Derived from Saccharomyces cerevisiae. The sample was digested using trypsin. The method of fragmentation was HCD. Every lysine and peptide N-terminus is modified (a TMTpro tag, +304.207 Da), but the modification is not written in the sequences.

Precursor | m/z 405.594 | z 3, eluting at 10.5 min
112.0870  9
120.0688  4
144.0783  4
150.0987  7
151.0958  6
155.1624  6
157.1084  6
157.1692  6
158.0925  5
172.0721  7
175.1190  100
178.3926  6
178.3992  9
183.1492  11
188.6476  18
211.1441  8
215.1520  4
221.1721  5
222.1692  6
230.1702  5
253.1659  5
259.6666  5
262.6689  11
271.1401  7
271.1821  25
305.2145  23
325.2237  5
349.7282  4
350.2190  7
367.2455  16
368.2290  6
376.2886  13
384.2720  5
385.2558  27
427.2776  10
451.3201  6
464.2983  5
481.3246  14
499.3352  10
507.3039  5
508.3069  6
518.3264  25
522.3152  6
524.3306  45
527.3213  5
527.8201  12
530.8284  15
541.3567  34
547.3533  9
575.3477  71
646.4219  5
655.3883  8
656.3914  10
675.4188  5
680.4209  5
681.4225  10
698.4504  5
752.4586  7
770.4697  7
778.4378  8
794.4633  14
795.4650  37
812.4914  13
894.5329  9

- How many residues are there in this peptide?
  Residues: 8.

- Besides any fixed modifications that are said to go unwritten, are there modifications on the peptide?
  No.

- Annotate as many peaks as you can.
  y1+ +R (175.1190) | y4+ +PLR (541.3567) | y4++ (271.1821) | b2+ +VN (518.3264) | b3+ +G (575.3477) | y1-H2O+ (157.1084) | y1-NH3+ (158.0925) | y3-NH3+ (427.2776) | y4-NH3+ (524.3306) | y4-NH3++ (262.6689) | y6-NH3+ (680.4209) | y7-NH3+ (794.4633) | a1+ (376.2886) | a3+ (547.3533) | internal NG-CO (144.0783) | internal NG (172.0721) | internal PL-CO (183.1492) | internal PL (211.1441) | internal NGV (271.1401) | internal PLR (367.2455) | imm(R-NH3) (112.0870) | tag ion (305.2145)

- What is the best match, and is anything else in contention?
  VNGVPLRR, 0.98

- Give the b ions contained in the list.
  b2 and b3.

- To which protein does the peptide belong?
  Large ribosomal subunit protein eL6A (RPL6A, Q02326), residues 71 to 78 (other genes whose proteins hold it: 1).

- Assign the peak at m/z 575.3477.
  The peak at m/z 575.3477 comes from b3+, that is, the first 3 residues (VNG), charge 1+.